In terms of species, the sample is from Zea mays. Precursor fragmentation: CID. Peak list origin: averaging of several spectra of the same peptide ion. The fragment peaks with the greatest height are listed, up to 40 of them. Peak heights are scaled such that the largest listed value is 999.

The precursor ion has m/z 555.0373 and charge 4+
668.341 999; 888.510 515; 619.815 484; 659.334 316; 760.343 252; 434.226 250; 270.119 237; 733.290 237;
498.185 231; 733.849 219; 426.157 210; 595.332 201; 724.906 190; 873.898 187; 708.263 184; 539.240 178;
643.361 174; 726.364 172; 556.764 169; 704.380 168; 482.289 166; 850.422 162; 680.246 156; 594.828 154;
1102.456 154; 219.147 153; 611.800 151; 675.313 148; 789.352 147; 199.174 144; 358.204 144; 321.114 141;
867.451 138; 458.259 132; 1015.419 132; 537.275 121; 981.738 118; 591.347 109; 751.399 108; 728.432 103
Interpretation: LLVFDYMPNGSLHSFLHAR, 0.90
Theoretical neutral mass: 2216.1201 Da | Stretches of unproven order: L1-Y6, N9-L12, H13-S14, F15-R19
Annotation:
mz,ion
199.174,a2
426.157,internal FDY
434.226,y7(2+)
619.815,y11(2+)
643.361,y5
659.334,y12-H2O(2+)
668.341,y12(2+)
733.849,y13(2+)
751.399,b6
850.422,y7-NH3
867.451,y7